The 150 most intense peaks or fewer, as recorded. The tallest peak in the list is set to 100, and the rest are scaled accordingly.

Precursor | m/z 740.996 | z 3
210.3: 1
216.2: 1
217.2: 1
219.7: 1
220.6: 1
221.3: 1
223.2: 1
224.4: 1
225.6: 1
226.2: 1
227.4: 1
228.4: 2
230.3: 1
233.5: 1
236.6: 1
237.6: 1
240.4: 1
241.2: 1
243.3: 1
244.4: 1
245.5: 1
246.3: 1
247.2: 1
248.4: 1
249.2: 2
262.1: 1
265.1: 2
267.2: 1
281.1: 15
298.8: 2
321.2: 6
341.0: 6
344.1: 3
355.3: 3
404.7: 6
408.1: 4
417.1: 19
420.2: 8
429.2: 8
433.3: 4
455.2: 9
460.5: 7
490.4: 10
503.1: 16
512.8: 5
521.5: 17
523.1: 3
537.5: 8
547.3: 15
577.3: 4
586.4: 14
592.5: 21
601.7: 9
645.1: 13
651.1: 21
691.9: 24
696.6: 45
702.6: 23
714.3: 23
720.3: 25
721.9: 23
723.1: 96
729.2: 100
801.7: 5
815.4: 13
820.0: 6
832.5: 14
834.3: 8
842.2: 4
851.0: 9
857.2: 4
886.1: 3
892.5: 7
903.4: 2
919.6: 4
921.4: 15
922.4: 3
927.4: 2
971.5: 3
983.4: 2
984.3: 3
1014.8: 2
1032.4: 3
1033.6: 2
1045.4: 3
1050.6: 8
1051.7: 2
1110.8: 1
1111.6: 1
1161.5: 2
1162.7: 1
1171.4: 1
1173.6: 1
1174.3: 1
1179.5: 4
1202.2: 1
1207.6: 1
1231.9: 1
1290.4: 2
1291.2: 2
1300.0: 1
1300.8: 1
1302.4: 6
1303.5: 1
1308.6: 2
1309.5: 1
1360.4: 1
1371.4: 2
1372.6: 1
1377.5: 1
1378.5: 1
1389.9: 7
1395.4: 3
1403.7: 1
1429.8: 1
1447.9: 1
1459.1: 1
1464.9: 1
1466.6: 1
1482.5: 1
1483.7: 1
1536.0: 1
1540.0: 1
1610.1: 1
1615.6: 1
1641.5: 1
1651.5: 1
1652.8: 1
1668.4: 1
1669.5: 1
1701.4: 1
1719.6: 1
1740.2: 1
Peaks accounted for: 720.3 y7, 702.6 b10-H3PO4^2+, 592.5 y6, 651.1 b8^2+, 521.5 y5, 921.4 y9, 586.4 b7^2+, 815.4 b11^2+ or b5-H3PO4, 455.2 b2-H3PO4, 601.7 b8-H3PO4^2+, 851.0 b12^2+, 537.5 b7-H3PO4^2+, 834.3 y8, 420.2 y4, 1050.6 y10, 892.5 b13-H2O^2+, 321.2 b3-H3PO4^2+, 801.7 b12-H3PO4^2+, 1179.5 y11, 922.4 y9 isotope, 971.5 b15-H2O^2+, 903.4 y9-H2O, 1051.7 y10 isotope
Peptide: [TMT6plex]-RS[Phospho]WSSEEESNQATGTSR
Conf.: 90%
Next best: [TMT6plex]-RSWS[Phospho]SEEESNQATGTSR, 5%
These differ only in where the modification sits.
Mods: a TMT 6/10/11-plex tag on the N-terminus and phosphorylation on S2; Calculated monoisotopic mass: 2219.9647 Da; Matched intensity: 30%; Bond coverage: 8 of 16; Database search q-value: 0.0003; Source protein: F-box DNA helicase 1 (FBH1, Q8NFZ0); Species: Homo sapiens; Precursor neutral mass: 2219.966 Da

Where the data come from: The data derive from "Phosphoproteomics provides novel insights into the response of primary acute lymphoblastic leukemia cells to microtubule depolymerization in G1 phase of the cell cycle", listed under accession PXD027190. Origin (species): Homo sapiens. Sample conditions: strain: ALL-5 primary acute lymphoblastic leukemia cells; material: cells (G1 phase, elutriated); health: acute lymphoblastic leukemia; medium: Iscove's Modified Dulbecco's Medium with supplements; extract: phosphopeptide enriched (TiO2 and Fe-NTA). Proteins were subjected to digestion with trypsin. Spectrometer: Orbitrap Fusion Lumos. Expect fragment mass errors of up to 0.5 m/z.